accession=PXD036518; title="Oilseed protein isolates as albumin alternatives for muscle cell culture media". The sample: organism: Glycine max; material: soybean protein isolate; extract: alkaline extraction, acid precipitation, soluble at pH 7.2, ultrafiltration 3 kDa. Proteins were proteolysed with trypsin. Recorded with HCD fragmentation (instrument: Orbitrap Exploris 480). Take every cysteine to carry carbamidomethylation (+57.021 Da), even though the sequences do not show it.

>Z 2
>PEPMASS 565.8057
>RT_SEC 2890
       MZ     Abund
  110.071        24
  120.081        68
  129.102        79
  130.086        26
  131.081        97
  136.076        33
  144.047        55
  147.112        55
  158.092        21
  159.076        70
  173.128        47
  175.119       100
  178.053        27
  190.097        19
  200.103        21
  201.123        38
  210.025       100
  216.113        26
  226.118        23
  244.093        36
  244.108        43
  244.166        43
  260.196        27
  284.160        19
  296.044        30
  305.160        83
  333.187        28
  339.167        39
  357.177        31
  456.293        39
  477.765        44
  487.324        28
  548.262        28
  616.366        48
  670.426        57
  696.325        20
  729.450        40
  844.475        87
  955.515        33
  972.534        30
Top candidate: SAQDIENLIK
Match confidence: high, 99%
Modifications: none; Molecular formula: C48H83N13O18; Calculated monoisotopic mass: 1129.5979 Da; Precursor mass error: -0.9 ppm; Intensity explained: 39%; Bonds covered: 7 of 9; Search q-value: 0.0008; Protein: Cupin type-1 domain-containing protein (GLYMA_10G246500, A0A0R0HYM3); Protein positions: 562-571; Observed mass: 1129.597 Da; Termini: one end was not made by the enzyme; Order taken from the database: S1-A2, N7-L8
Fragment matches: 147.112 y1, 260.196 y2, 487.324 y4, 616.366 y5, 729.450 y6, 844.475 y7, 972.534 y8, 159.076 b2, 129.102 y1-H2O, 130.086 y1-NH3, 955.515 y8-NH3, 477.765 y8-H2O^2+, 131.081 a2, 357.177 int(QDI)